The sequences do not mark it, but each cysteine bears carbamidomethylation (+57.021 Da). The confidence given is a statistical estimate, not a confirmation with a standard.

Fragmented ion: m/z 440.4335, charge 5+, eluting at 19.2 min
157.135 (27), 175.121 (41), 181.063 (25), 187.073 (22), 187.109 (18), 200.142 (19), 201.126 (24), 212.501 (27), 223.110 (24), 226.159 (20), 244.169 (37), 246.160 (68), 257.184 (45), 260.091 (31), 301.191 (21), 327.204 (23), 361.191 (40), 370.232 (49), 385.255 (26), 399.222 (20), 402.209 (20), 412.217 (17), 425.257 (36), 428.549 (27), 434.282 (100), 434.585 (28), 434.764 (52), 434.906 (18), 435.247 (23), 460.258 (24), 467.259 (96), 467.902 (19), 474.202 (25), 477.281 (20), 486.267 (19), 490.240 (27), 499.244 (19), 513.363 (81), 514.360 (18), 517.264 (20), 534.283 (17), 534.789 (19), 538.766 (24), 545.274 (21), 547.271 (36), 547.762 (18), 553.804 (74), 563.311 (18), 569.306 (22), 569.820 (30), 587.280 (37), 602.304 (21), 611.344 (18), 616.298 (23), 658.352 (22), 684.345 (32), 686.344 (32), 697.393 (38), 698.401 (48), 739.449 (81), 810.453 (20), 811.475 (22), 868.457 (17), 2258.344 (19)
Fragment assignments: 175.121 y1; 246.160 y2; 361.191 y3; 460.258 y4; 684.345 y6; 399.222 y7^2; 868.457 y8; 474.202 b4; 587.280 b5; 686.344 b6; 412.217 b7^2; 499.244 b9^2; 547.762 b10^2; 616.298 b11^2; 467.902 b13^3; 490.240 b9-18^2; 538.766 b10-18^2; 658.352 a6
Candidate: DRDSLVHSSPHVALSHVDAR
Conf.: 0.99
PTMs: none
Chemical formula: C92H148N32O31
From protein: Prostaglandin F2 receptor negative regulator (PTGFRN, Q9P2B2)
Location: 335-354
Termini: one end was not made by the enzyme

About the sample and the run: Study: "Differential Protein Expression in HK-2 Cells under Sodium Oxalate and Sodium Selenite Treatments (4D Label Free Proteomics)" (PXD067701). The origin of the sample is Homo sapiens. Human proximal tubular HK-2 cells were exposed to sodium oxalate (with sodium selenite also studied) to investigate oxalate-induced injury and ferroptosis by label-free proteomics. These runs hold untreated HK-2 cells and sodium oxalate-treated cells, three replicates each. Experimental condition: strain: HK-2; material: cells; treatment: sodium oxalate. Proteins were digested with trypsin. The peptide ions were fragmented by HCD; the mass spectrometer was Q Exactive.